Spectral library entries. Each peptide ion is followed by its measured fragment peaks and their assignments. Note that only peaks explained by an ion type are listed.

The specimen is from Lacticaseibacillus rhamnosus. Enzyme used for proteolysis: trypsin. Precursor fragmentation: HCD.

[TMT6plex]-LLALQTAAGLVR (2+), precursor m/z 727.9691
mz 175.119 | int 5158 | id y1; mz 230.169 | int 8792 | id whole tag
mz 315.259 | int 2639 | id a1; mz 343.255 | int 9999 | id b1
mz 456.339 | int 3596 | id b2; mz 515.328 | int 2048 | id y5
mz 527.375 | int 4466 | id b3; mz 640.463 | int 3215 | id b4
mz 719.452 | int 2454 | id prec-NH3^2; mz 768.521 | int 2783 | id b5
mz 815.478 | int 2509 | id y8; mz 928.555 | int 3692 | id y9
mz 999.596 | int 6336 | id y10; mz 1068.661 | int 3027 | id b9
mz 1112.679 | int 9079 | id y11
ID confidence: 99%

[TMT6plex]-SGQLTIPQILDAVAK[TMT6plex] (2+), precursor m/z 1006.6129
mz 230.171 | int 3614 | id whole tag; mz 317.202 | int 1167 | id b1
mz 342.205 | int 1020 | id internal-ILD; mz 376.275 | int 2038 | id y1
mz 447.314 | int 2530 | id y2; mz 452.290 | int 1060 | id internal-IPQI
mz 502.283 | int 3064 | id b3; mz 546.381 | int 1164 | id y3
mz 587.370 | int 1370 | id a4; mz 615.369 | int 2756 | id b4
mz 617.420 | int 3671 | id y4; mz 716.417 | int 5849 | id b5
mz 732.448 | int 1571 | id y5; mz 811.488 | int 2856 | id b6-H2O
mz 829.500 | int 7582 | id b6; mz 845.527 | int 1229 | id y6
mz 1183.724 | int 9999 | id y9; mz 1395.803 | int 1162 | id b11
mz 1396.813 | int 1484 | id b11+i
ID confidence: 99%

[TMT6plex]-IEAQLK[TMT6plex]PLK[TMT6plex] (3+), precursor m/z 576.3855
mz 230.170 | int 9999 | id whole tag; mz 315.259 | int 1311 | id a1
mz 343.254 | int 2024 | id b1; mz 376.275 | int 2876 | id y1
mz 472.297 | int 2176 | id b2; mz 472.340 | int 1230 | id y4^2
mz 489.361 | int 1128 | id y2; mz 528.882 | int 834 | id y5^2
mz 571.371 | int 6019 | id b6^2; mz 586.413 | int 6131 | id y3
mz 628.430 | int 2467 | id y7^2; mz 671.394 | int 1336 | id b4
mz 676.440 | int 1334 | id b8^2; mz 692.951 | int 2937 | id y8^2
mz 943.676 | int 761 | id y4
ID confidence: 99%

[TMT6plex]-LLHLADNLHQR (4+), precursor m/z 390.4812
mz 110.071 | int 9999 | id H immonium; mz 175.119 | int 989 | id y1
mz 220.622 | int 2335 | id y3^2; mz 297.202 | int 2588 | id b3^2
mz 303.177 | int 2258 | id y2; mz 343.254 | int 1581 | id b1
mz 353.745 | int 782 | id b4^2; mz 427.218 | int 994 | id y7^2
mz 440.236 | int 2658 | id y3; mz 456.338 | int 6088 | id b2
mz 593.396 | int 989 | id b3
ID confidence: 99%

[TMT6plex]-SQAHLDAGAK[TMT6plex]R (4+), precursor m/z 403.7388
mz 110.071 | int 9999 | id H immonium; mz 175.119 | int 1954 | id y1
mz 230.170 | int 868 | id whole tag; mz 327.182 | int 1687 | id b4^2
mz 366.242 | int 4951 | id y5^2; mz 423.754 | int 6059 | id y6^2
mz 441.237 | int 2644 | id b6^2; mz 445.261 | int 4838 | id b2
mz 480.296 | int 7358 | id y7^2; mz 488.304 | int 2370 | id a3
mz 505.268 | int 1389 | id b8^2; mz 516.299 | int 5654 | id b3
mz 548.826 | int 1678 | id y8^2; mz 584.348 | int 1065 | id y9^2
ID confidence: 99%